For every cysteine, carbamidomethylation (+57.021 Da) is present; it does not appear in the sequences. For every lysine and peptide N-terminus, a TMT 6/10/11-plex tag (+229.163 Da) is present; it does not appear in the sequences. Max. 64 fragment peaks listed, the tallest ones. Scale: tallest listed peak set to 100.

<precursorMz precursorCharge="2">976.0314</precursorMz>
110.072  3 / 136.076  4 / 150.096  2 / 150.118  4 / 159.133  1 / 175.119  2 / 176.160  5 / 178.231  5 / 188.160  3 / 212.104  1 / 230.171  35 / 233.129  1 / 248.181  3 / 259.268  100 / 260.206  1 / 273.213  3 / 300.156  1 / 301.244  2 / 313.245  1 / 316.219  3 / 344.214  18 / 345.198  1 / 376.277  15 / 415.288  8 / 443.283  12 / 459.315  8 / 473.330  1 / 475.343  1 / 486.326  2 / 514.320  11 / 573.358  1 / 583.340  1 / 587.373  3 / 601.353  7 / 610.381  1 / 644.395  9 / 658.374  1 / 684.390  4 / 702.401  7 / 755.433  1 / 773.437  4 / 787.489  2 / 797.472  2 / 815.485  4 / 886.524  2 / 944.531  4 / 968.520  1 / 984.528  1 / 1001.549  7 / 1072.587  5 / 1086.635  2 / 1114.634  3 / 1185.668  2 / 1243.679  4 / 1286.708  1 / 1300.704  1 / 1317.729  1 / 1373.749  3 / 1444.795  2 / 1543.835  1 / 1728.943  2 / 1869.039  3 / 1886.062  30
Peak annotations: 376.28 -> y1 | 344.21 -> b1 | 443.28 -> b2 | 514.32 -> b3 | 601.35 -> b4 | 702.40 -> b5 | 815.49 -> b6 | 944.53 -> b7 | 1001.55 -> b8 | 1114.63 -> b9 | 1243.68 -> b10 | 1300.70 -> b11 | 459.32 -> y2-CH4SO | 587.37 -> y3-CH4SO | 644.40 -> y4-CH4SO | 773.44 -> y5-CH4SO | 886.52 -> y6-CH4SO | 1072.59 -> y8-CH4SO | 1185.67 -> y9-CH4SO | 1373.75 -> y11-CH4SO | 1444.80 -> y12-CH4SO | 583.34 -> b4-H2O | 684.39 -> b5-H2O | 797.47 -> b6-H2O | 984.53 -> b8-NH3 | 316.22 -> a1 | 415.29 -> a2 | 486.33 -> a3 | 573.36 -> a4 | 787.49 -> a6 | 1086.64 -> a9 | 300.16 -> LEG internal | 230.17 -> intact tag
Plausible peptides:
* NVASTLEGLEGQM[Oxidation]K (near certain)
Mods: oxidation on M13; Chemical formula: C77[13C]8H145N19[15N]2O28S; Mass error: -0.8 ppm; Bond coverage: 12 of 13; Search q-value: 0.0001; From protein: UPF0478 protein YtxG (ytxG, P40779); Species: Bacillus subtilis; Observed mass: 1950.048 Da; Order not shown by the fragments: Q12-M13

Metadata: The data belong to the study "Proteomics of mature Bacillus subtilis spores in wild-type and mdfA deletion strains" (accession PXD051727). The sample was obtained from Bacillus subtilis PY79. The sample: strain: PY79; material: mature spores; extract: high pH reversed-phase peptide fraction; fraction: 3. Digestion enzyme: trypsin. These spectra were measured on Orbitrap Fusion.